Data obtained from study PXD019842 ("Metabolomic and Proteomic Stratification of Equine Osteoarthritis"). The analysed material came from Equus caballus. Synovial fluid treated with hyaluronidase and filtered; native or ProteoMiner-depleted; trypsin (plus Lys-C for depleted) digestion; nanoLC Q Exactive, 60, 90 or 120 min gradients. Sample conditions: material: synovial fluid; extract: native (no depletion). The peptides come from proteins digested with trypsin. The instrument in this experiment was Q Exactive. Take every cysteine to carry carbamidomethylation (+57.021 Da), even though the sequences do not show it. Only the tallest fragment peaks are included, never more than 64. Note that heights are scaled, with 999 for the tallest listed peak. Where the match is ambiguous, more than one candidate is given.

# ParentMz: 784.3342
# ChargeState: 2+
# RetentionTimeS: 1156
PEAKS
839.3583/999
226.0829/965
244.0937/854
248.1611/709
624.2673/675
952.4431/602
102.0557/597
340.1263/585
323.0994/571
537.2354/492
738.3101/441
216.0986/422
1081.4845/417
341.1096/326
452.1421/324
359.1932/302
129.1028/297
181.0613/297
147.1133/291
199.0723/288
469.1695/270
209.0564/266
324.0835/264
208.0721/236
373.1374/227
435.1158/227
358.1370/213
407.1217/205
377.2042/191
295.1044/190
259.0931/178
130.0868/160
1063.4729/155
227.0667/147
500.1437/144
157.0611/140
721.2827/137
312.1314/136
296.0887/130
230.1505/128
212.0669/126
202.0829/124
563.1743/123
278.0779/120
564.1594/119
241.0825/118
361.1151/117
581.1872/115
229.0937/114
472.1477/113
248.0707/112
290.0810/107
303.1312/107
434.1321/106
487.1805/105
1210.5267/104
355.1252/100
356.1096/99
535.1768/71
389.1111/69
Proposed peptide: ENNEELTNSCETK 99%
Elemental formula: C60H98N18O29S
Mass error: +4.5 ppm
Explained intensity: 72%
Bonds covered: 11 of 12
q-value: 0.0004
Observed mass: 1566.654 Da
Order not shown by the fragments: E1-N2
What each peak is:
m/z 102.06: a1
m/z 129.10: y1-H2O
m/z 130.09: y1-NH3
m/z 147.11: y1
m/z 202.08: internal NS
m/z 216.10: a2
m/z 226.08: b2-H2O
m/z 227.07: b2-NH3
m/z 229.09: internal NN
m/z 230.15: y2-H2O
m/z 241.08: internal EE-H2O
m/z 244.09: b2
m/z 248.07: internal SC
m/z 248.16: y2
m/z 259.09: internal EE
m/z 290.08: internal CE
m/z 303.13: internal TNS
m/z 340.13: b3-H2O
m/z 341.11: b3-NH3
m/z 355.13: internal NEE-H2O
m/z 358.14: b3
m/z 359.19: y3-H2O
m/z 373.14: internal NEE
m/z 377.20: y3
m/z 469.17: b4-H2O
m/z 487.18: b4
m/z 537.24: y4
m/z 624.27: y5
m/z 721.28: y6-NH3
m/z 738.31: y6
m/z 839.36: y7
m/z 952.44: y8
m/z 1063.47: y9-H2O
m/z 1081.48: y9
m/z 1210.53: y10